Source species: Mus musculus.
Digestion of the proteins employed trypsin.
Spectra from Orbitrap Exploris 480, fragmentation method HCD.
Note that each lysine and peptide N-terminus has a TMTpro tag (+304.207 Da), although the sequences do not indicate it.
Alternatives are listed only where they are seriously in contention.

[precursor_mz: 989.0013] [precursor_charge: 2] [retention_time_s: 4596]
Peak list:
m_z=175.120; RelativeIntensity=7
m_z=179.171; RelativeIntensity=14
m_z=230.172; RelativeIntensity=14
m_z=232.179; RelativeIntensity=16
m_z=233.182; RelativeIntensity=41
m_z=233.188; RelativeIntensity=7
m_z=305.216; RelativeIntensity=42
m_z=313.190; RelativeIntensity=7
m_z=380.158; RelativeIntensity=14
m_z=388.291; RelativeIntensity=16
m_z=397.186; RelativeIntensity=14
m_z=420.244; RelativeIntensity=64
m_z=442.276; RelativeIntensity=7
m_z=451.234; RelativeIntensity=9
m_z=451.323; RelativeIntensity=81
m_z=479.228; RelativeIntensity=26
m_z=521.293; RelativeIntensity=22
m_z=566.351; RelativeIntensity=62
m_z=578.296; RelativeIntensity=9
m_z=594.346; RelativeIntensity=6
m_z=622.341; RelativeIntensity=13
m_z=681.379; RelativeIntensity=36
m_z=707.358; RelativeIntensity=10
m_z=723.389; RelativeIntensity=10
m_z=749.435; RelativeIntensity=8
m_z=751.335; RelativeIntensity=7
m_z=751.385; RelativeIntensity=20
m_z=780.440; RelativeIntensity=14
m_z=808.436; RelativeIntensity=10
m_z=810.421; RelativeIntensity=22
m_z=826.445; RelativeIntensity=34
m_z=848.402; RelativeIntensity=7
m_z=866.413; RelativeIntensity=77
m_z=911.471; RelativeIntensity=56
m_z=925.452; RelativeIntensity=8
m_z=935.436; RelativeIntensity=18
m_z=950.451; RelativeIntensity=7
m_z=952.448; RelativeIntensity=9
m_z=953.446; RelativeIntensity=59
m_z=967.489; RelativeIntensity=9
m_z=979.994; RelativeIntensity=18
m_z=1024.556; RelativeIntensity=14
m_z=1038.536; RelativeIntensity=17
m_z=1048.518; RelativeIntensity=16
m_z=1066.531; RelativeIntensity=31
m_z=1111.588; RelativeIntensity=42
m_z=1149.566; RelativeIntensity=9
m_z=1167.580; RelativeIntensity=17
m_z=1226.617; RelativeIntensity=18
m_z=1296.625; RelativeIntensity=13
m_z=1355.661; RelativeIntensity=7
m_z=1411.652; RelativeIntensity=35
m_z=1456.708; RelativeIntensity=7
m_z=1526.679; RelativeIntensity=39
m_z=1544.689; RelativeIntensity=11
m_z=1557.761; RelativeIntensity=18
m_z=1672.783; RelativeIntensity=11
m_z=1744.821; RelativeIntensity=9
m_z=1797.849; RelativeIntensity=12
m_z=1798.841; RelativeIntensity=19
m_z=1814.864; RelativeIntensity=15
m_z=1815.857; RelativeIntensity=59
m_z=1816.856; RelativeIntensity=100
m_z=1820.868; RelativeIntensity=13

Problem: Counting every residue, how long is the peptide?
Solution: A total of 12 residues.

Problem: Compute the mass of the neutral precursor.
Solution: Multiplying (m/z − 1.00728) by 2 gives a neutral mass of 1975.988 Da.

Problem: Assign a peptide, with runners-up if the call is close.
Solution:
- DTTEDSITEDDK, 99%

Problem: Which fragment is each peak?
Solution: cleaved tag at 305.216 | b1 at 420.244 | y1 at 451.323 | b2 at 521.293 | y2 at 566.351 | a3 at 594.346 | b3 at 622.341 | y3 at 681.379 | a4 at 723.389 | b4 at 751.385 | y4 at 810.421 | b5-H2O at 848.402 | b5 at 866.413 | y5 at 911.471 | a6 at 925.452 | b6-H2O at 935.436 | b6 at 953.446 | p-H2O(2+) at 979.994 | y6 at 1024.556 | a7 at 1038.536 | b7-H2O at 1048.518 | b7 at 1066.531 | y7 at 1111.588 | b8-H2O at 1149.566 | b8 at 1167.580 | y8 at 1226.617 | b9 at 1296.625 | y9 at 1355.661 | b10 at 1411.652 | y10 at 1456.708 | b11 at 1526.679 | y11 at 1557.761

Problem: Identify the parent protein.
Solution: Overexpressed in colon carcinoma 1 protein homolog (P0C913), residues 23 to 34; the same sequence is also encoded elsewhere (other genes: 1).

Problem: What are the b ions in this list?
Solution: b1, b2, b3, b4, b5, b6, b7, b8, b9, b10 and b11.

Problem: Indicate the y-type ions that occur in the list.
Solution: y1, y2, y3, y4, y5, y6, y7, y8, y9, y10 and y11.